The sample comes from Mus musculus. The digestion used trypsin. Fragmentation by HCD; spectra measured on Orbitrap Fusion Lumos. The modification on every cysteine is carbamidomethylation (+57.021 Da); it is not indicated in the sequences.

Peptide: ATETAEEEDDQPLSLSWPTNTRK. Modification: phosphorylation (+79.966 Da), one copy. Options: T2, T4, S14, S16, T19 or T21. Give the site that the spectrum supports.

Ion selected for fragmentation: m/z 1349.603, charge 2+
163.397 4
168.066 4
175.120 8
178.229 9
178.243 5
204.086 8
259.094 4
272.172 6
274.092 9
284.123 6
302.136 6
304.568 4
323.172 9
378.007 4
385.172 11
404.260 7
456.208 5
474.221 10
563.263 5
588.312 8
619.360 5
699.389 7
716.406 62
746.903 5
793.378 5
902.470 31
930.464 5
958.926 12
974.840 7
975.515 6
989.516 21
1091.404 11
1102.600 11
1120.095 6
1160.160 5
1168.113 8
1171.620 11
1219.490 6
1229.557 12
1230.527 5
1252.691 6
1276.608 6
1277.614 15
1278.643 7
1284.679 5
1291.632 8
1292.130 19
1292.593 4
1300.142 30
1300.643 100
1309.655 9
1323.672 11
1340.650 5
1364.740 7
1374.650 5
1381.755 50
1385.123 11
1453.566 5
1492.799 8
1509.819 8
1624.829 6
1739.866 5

S14 carries the modification: ATETAEEEDDQPLS(ph)LSWPTNTRK. Checked against y8 at 989.516 and y9 at 1102.600: S14 fits, no fit for S16. The modification must be on S14, not on T19, to fit y6 at 716.406, y8 at 989.516 and y9 at 1102.600. A modification at S14 accounts for y6 at 716.406, y8 at 989.516 and y9 at 1102.600, whereas one at T21 does not.

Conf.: 99%
Peak labels: y6 at 716.41 | y12-H3PO4 at 1381.76 | y8 at 989.52 | y10-H3PO4 at 1171.62 | y9 at 1102.60 | b4-H2O at 385.17 | b10 at 1091.40 | b5 at 474.22 | y13-H3PO4 at 1509.82 | y6-NH3 at 699.39 | y3 at 404.26 | y14-H3PO4 at 1624.83 | b3-H2O at 284.12 | b3 at 302.14 | y15-H3PO4 at 1739.87 | b5-H2O at 456.21 | y5 at 619.36